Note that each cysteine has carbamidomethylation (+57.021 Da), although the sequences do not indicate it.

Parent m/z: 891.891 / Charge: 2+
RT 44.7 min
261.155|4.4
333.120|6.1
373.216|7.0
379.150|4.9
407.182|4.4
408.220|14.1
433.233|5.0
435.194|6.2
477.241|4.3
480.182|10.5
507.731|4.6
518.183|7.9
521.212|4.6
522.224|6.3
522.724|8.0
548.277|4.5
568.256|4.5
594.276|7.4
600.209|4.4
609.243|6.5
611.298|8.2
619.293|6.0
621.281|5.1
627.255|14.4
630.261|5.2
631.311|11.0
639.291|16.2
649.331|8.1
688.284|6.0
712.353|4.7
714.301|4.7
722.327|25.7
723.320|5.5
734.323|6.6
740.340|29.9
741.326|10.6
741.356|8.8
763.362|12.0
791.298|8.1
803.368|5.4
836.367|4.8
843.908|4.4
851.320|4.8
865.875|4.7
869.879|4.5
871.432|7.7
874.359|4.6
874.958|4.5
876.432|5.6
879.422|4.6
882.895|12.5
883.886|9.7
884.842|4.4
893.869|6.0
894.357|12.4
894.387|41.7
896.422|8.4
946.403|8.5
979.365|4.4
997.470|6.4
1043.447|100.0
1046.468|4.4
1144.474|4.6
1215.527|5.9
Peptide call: IFFCATPPDDGNLCR
P(correct): 99%
Could also be: none close
PTMs: only the fixed ones
Chemical formula: C77H115N21O24S2
Calculated monoisotopic mass: 1781.7865 Da
Matched intensity: 46%
Bonds covered: 8 of 14
Neutral mass: 1781.767 Da
Termini: one end was not made by the enzyme
Stretches of unproven order: I1-F2, P8-D9, G11-R15
Fragment assignments:
261.155|4.4 [b2]
333.120|6.1 [int(CAT)]
373.216|7.0 [?]
379.150|4.9 [?]
407.182|4.4 [?]
408.220|14.1 [b3]
433.233|5.0 [?]
435.194|6.2 [?]
477.241|4.3 [?]
480.182|10.5 [?]
507.731|4.6 [?]
518.183|7.9 [?]
521.212|4.6 [?]
522.224|6.3 [y9++]
522.724|8.0 [y9++ isotope]
548.277|4.5 [?]
568.256|4.5 [b4]
594.276|7.4 [?]
600.209|4.4 [?]
609.243|6.5 [?]
611.298|8.2 [a5]
619.293|6.0 [y5]
621.281|5.1 [b5-H2O]
627.255|14.4 [?]
630.261|5.2 [?]
631.311|11.0 [?]
639.291|16.2 [b5]
649.331|8.1 [?]
688.284|6.0 [y12++]
712.353|4.7 [?]
714.301|4.7 [?]
722.327|25.7 [b6-H2O]
723.320|5.5 [?]
734.323|6.6 [y6]
740.340|29.9 [b6]
741.326|10.6 [?]
741.356|8.8 [?]
763.362|12.0 [?]
791.298|8.1 [?]
803.368|5.4 [?]
836.367|4.8 [?]
843.908|4.4 [?]
851.320|4.8 [?]
865.875|4.7 [?]
869.879|4.5 [?]
871.432|7.7 [?]
874.359|4.6 [?]
874.958|4.5 [?]
876.432|5.6 [?]
879.422|4.6 [?]
882.895|12.5 [parent-H2O++]
883.886|9.7 [?]
884.842|4.4 [?]
893.869|6.0 [?]
894.357|12.4 [?]
894.387|41.7 [?]
896.422|8.4 [?]
946.403|8.5 [y8]
979.365|4.4 [?]
997.470|6.4 [?]
1043.447|100.0 [y9]
1046.468|4.4 [?]
1144.474|4.6 [y10]
1215.527|5.9 [y11]

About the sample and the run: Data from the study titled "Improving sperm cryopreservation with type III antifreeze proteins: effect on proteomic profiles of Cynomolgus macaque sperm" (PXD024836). Sample conditions: organism: Macaca fascicularis; material: sperm. Protease for the digest: trypsin. These spectra were measured on timsTOF Pro.